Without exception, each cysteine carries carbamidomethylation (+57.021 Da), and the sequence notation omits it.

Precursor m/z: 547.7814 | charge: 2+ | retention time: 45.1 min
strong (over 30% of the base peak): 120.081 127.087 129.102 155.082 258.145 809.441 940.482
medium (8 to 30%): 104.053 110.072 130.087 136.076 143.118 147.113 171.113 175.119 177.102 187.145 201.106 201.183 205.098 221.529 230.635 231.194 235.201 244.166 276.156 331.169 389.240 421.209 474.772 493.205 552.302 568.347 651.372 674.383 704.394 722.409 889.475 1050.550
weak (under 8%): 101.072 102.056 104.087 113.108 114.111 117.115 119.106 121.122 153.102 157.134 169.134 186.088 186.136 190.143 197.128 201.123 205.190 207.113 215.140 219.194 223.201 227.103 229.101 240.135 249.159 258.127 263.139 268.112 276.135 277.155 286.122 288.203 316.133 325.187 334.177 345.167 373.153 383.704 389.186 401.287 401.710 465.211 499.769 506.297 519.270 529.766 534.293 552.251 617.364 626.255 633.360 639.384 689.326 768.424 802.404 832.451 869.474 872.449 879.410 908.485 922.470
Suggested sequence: GPMSAVYIEK
Reliability: 99%
PTMs: none
Molecular formula: C49H79N11O15S
Calculated mass: 1093.5478 Da
Precursor mass error: +0.4 ppm
Matched intensity: 56%
Backbone bonds with an ion: 9 of 9
From protein: Thioredoxin domain-containing protein 11 (TXNDC11, Q6PKC3)
Order taken from the database: none
Assigned peaks: [(147.113, "y1 +K"), (276.156, "y2 +E"), (389.240, "y3 +I"), (552.302, "y4 +Y"), (651.372, "y5 +V"), (722.409, "y6 +A"), (809.441, "y7 +S"), (940.482, "y8 +M"), (519.270, "y9++ +P"), (155.082, "b2 +GP"), (286.122, "b3 +M"), (373.153, "b4 +S"), (129.102, "y1-H2O"), (130.087, "y1-NH3"), (258.145, "y2-H2O"), (534.293, "y4-H2O"), (633.360, "y5-H2O"), (704.394, "y6-H2O"), (922.470, "y8-H2O"), (268.112, "b3-H2O"), (127.087, "a2"), (258.127, "a3"), (143.118, "int(AV-CO)"), (171.113, "int(AV)"), (201.106, "int(PM-CO)"), (229.101, "int(PM)"), (249.159, "int(YI-CO)"), (263.139, "int(VY)"), (277.155, "int(YI)"), (316.133, "int(PMS)"), (334.177, "int(AVY)"), (389.186, "int(MSAV)"), (421.209, "int(SAVY)"), (102.056, "Imm-E"), (104.053, "Imm-M"), (136.076, "Imm-Y")]

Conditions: Taxon: Homo sapiens. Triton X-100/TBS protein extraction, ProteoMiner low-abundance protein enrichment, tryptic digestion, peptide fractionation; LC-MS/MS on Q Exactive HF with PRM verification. Conditions of this sample: material: kidney tissue; method: LC-MS/MS, Q Exactive HF. For digestion, trypsin was used. Which fragmentation method? HCD.